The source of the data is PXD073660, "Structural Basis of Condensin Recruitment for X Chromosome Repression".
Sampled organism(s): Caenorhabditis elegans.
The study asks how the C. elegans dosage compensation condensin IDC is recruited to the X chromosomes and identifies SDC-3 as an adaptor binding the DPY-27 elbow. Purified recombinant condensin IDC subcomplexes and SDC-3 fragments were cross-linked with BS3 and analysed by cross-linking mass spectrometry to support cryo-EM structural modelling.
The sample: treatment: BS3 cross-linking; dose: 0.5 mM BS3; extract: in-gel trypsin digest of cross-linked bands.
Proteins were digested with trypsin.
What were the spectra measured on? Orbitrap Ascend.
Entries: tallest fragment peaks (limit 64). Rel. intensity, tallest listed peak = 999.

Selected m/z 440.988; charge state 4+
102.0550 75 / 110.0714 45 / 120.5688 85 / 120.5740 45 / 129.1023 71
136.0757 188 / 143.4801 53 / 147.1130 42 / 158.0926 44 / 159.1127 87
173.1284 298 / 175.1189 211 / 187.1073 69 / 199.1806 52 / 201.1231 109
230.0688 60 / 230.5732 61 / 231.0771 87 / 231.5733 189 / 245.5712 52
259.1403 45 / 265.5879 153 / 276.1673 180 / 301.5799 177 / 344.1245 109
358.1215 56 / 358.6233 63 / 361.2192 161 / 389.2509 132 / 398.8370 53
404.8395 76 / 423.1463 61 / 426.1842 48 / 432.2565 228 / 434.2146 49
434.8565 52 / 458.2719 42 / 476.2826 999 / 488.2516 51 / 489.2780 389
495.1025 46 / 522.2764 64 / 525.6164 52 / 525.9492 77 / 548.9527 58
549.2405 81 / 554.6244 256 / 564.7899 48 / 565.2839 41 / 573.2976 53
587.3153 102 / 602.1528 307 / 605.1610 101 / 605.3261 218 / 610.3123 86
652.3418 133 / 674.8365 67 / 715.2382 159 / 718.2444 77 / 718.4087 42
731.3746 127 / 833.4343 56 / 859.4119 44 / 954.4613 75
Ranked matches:
  VSLLEHKSSQYGASVR (confidence 0.99)
Mods: none; Share of listed intensity explained: 33%; Cleavages seen: 12 of 15; Neutral mass: 1759.923 Da; Residues whose order the peaks leave open: H6-K7, S9-Q10, S14-V15
Marked peaks: 175.1189 = y1; 361.2192 = y3; 432.2565 = y4; 489.2780 = y5; 652.3418 = y6; 434.2146 = y8++; 954.4613 = y9; 610.3123 = y11++; 674.8365 = y12++; 731.3746 = y13++; 525.6164 = y14+++; 554.6244 = y15+++; 187.1073 = b2; 158.0926 = y1-NH3; 159.1127 = a2; 102.0550 = imm E; 110.0714 = imm H; 136.0757 = imm Y; 525.9492 = y14+++ 13C